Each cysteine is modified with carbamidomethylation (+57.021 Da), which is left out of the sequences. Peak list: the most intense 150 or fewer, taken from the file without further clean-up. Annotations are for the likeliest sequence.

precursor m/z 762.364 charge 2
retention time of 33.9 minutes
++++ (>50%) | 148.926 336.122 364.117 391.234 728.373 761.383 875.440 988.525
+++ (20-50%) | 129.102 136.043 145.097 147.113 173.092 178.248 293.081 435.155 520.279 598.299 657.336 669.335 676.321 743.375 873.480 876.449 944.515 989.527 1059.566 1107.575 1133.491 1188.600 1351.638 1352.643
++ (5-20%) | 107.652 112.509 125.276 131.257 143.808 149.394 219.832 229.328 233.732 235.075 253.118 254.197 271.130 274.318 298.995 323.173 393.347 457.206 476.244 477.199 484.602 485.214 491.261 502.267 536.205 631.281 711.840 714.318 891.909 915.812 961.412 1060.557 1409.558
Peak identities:
147.113  y1+
391.234  y3+
520.279  y4+
657.336  y5+
728.373  y6+
875.440  y7+
988.525  y8+
1059.566  y9+
1188.600  y10+
1351.638  y11+
676.321  y11++
711.840  y12++
173.092  b2+
336.122  b3+
536.205  b5+
1133.491  b10+
129.102  y1-H2O+
502.267  y4-H2O+
631.281  b6-H2O+
145.097  a2+
235.075  internal AM(diox)
293.081  internal M(diox)E
364.117  internal AM(diox)E
435.155  internal AM(diox)EA
477.199  internal M(diox)EAL
485.214  internal FAHE
876.449  y7+ M+1
989.527  y8+ M+1
1352.643  y11+ M+1
Hits:
1) TAM(diox)EALFAHEPFK	0.90
PTMs: dioxidation on M3; Theoretical neutral mass: 1522.7126 Da; Intensity explained: 58%; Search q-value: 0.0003; Observed mass: 1522.713 Da; Order taken from the database: P11-F12

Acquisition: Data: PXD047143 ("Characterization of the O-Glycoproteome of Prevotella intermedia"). The sample material stems from Prevotella intermedia ATCC 25611 = DSM 20706. Sample conditions: strain: ATCC 25611. The digestion used trypsin. Data acquired on Orbitrap Fusion Lumos.